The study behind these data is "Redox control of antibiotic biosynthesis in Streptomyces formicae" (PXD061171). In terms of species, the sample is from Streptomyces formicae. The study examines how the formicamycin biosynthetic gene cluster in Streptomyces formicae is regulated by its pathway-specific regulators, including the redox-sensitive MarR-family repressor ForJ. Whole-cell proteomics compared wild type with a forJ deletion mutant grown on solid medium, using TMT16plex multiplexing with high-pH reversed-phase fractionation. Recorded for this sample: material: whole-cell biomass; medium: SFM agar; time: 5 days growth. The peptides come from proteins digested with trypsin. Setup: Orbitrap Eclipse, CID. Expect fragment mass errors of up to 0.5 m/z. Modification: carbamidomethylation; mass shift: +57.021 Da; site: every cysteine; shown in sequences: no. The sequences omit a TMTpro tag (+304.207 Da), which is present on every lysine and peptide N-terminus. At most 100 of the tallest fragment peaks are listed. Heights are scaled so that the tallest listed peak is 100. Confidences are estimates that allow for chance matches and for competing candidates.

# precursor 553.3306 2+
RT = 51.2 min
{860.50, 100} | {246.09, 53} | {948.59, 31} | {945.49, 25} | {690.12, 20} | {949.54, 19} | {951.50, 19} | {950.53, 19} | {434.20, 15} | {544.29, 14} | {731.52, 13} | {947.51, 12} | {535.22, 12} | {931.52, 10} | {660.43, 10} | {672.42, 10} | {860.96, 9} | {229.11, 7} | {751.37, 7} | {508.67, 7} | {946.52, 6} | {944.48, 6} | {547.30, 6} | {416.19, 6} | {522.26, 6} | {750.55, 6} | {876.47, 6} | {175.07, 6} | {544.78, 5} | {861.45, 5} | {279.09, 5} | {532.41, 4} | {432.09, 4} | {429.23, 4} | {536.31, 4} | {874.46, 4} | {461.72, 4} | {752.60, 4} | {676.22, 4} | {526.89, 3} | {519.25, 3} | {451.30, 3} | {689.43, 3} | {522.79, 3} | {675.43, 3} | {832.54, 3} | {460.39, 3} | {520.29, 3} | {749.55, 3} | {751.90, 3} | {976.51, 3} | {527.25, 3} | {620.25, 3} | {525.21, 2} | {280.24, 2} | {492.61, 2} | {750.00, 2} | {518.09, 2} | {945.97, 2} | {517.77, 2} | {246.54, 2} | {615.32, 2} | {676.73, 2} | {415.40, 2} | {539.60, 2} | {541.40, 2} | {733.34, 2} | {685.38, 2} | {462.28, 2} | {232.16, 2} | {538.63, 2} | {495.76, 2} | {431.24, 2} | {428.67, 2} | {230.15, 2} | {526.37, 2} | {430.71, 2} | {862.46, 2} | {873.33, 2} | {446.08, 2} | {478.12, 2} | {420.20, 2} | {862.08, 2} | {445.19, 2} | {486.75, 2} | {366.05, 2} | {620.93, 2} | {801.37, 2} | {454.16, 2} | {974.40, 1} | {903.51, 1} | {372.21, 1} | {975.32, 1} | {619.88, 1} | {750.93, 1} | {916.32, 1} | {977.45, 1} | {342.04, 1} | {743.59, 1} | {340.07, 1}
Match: EIIAEAR
Certainty: possible, 45%
Next best: ELIAEAR (possible, 45%)
Mass alone cannot separate the I and L versions.
Neutral mass: 1104.647 Da
Peaks accounted for (top candidate): 175.07 is y1, 229.11 is y2-NH3, 246.09 is y2, 429.23 is y4-NH3, 434.20 is b1, 519.25 is a2, 544.29 is precursor-H2O^2, 547.30 is b2, 660.43 is b3, 672.42 is y6, 731.52 is b4, 832.54 is a5, 860.50 is b5, 931.52 is b6